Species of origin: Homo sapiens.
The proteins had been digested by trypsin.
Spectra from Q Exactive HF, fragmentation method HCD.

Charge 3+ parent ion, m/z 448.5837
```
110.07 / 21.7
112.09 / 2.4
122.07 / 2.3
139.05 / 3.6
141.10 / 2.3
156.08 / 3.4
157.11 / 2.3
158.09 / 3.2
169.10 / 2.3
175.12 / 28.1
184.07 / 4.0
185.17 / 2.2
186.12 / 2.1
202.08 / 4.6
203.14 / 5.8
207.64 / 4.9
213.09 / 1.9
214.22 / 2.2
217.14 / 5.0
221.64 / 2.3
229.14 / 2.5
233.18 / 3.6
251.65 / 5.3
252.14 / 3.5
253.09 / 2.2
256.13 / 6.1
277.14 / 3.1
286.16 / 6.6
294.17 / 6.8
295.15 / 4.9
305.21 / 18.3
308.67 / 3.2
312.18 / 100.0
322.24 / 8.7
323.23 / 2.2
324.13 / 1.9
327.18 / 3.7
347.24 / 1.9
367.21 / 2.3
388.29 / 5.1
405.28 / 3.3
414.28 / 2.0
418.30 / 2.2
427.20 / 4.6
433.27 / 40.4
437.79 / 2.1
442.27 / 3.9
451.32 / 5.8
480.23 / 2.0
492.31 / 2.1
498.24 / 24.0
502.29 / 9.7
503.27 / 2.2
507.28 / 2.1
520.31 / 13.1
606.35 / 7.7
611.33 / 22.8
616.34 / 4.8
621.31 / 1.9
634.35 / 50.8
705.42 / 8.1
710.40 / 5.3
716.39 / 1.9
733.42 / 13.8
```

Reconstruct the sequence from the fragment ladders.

The precursor m/z of 448.5837 at charge 3+ translates to a neutral mass of 1342.729 Da.

The y series goes from the C-terminus, and its starting value is water plus a proton (19.018):
y1 175.12: +156.10 = R
y2 312.18: +137.06 = H
y3 427.20: +115.02 = D
y4 498.24: +71.04 = A
y5 611.33: +113.09 = L/I
y6 710.40: +99.07 = V
Step from the last y ion to MH+: 633.34 = a gap, left open

b-ion series, N-terminus onward, starting at 1.007 (a proton):
b1 433.27: +432.26 = Q with the terminal +304.21
b2 520.31: +87.04 = S
b3 634.35: +114.04 = N
b4 733.42: +99.07 = V

So the match is [TMTpro]-QSNVIADHR, and its mass works out to 1342.728 Da. The ladders do not distinguish L from I.

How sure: firm, 99%
Explained peaks: 110.07 (imm H), 112.09 (imm R-NH3), 157.11 (y1-H2O), 158.09 (y1-NH3), 175.12 (y1), 184.07 (internal-SN-H2O), 202.08 (internal-SN), 253.09 (internal-DH), 294.17 (y2-H2O), 295.15 (y2-NH3), 305.21 (intact tag), 312.18 (y2), 324.13 (internal-ADH), 405.28 (a1), 427.20 (y3), 433.27 (b1), 480.23 (y4-H2O), 492.31 (a2), 498.24 (y4), 502.29 (b2-H2O), 520.31 (b2), 606.35 (a3), 611.33 (y5), 616.34 (b3-H2O), 634.35 (b3), 705.42 (a4), 710.40 (y6), 716.39 (b4-NH3), 733.42 (b4)